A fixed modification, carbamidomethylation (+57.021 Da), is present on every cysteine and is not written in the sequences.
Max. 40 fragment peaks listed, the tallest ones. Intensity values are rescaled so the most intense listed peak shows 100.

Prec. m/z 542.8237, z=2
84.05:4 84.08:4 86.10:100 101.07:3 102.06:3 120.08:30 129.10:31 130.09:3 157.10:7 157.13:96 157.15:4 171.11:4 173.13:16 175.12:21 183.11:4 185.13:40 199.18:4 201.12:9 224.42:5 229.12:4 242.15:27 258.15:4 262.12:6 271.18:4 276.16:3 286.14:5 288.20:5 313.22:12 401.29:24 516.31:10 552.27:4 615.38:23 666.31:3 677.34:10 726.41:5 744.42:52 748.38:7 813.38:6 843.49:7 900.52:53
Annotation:
mz,ion
86.10,imm L/I
157.13,a2
900.52,y8
744.42,y6
185.13,b2
129.10,int(GV-CO)
242.15,b3
401.29,y3
615.38,y5
175.12,y1
516.31,y4
201.12,int(VE-CO)
157.10,int(GV)
843.49,y7
288.20,y2
726.41,y6-H2O
286.14,int(GVE)
229.12,int(VE)
271.18,y2-NH3
171.11,int(LG)
84.05,imm E-H2O
102.06,imm E
Peptide call: ALGVEVDLLR 99%
Formula: C48H85N13O15
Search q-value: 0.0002
Precursor neutral mass: 1083.633 Da

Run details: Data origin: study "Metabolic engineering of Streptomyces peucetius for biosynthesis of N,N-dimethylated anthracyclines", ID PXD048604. Taxonomy: Streptomyces peucetius subsp. caesius. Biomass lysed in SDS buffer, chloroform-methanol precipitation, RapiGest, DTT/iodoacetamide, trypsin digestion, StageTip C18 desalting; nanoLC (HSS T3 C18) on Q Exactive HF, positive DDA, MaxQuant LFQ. Protein cleavage by trypsin. The measurements used Q Exactive HF as the mass spectrometer and HCD for fragmentation.